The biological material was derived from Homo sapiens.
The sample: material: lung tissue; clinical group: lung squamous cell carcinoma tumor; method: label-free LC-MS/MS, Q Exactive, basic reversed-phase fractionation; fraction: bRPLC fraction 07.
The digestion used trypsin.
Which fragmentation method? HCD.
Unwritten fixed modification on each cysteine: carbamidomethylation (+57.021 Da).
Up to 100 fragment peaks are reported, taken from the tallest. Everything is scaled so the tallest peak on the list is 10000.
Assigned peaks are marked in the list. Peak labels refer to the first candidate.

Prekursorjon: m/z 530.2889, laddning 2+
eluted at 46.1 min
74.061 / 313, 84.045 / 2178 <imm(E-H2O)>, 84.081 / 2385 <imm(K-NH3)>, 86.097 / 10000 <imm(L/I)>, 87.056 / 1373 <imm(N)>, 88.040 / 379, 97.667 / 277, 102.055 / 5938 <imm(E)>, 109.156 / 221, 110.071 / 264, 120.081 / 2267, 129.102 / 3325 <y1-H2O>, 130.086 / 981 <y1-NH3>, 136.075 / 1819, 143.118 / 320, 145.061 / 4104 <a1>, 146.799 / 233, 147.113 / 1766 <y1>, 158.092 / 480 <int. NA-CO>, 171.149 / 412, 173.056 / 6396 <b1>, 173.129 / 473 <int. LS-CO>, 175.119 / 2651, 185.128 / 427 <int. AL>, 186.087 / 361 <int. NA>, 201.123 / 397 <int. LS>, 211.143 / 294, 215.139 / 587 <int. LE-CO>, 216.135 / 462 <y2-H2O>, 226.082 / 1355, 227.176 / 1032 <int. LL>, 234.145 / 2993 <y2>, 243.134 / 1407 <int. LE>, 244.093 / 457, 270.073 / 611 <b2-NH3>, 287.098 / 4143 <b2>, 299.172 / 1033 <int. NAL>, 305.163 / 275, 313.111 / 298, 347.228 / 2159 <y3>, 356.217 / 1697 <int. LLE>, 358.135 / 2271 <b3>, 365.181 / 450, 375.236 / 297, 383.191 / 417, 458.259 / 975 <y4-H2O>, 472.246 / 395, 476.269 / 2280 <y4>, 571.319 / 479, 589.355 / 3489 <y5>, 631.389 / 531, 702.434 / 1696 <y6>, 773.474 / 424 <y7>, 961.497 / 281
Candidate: [Carbamyl]-ENALLELSK (prob. 99%)
Calculated mass: 1058.5608 Da
Mass error: +2.3 ppm
Intensity explained: 82%
Bonds covered: 8 of 8
Source protein: CCR4-NOT transcription complex subunit 9 (CNOT9, Q92600)